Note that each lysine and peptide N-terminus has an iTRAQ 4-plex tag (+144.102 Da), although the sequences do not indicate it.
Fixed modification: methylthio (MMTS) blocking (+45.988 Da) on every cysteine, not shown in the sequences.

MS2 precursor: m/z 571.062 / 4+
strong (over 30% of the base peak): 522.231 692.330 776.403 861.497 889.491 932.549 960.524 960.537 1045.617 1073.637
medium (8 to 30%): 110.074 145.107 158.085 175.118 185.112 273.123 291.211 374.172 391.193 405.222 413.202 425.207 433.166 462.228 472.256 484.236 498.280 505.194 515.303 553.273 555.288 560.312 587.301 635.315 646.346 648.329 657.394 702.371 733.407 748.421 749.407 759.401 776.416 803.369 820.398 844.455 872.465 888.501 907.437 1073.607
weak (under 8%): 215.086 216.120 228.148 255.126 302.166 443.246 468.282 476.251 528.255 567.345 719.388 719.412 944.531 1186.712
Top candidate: VRDGFGIAIISTSQGIMTDR (99%)
PTMs: only the fixed ones | Monoisotopic mass: 2280.2018 Da | Cleavages seen: 14 of 19 | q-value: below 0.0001 | Source protein: Small ribosomal subunit protein uS8 (rpsH, B5ELZ3) | Precursor neutral mass: 2280.219 Da
Fragment ions: 175.118 y1; 391.193 y3; 522.231 y4; 635.315 y5; 692.330 y6; 820.398 y7; 907.437 y8; 515.303 b3; 719.388 b5; 776.416 b6; 889.491 b7; 960.537 b8; 1073.637 b9; 1186.712 b10; 273.123 y2-17; 374.172 y3-17; 803.369 y7-17; 498.280 b3-17; 702.371 b5-17; 759.401 b6-17; 872.465 b7-17; 472.256 b8-17^2; 748.421 a6; 1045.617 a9; 145.107 tag ion

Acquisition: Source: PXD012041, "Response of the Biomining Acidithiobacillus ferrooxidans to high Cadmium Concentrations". The sample is from Acidithiobacillus ferrooxidans ATCC 53993. Digestion: trypsin. The spectra were recorded on TripleTOF 5600.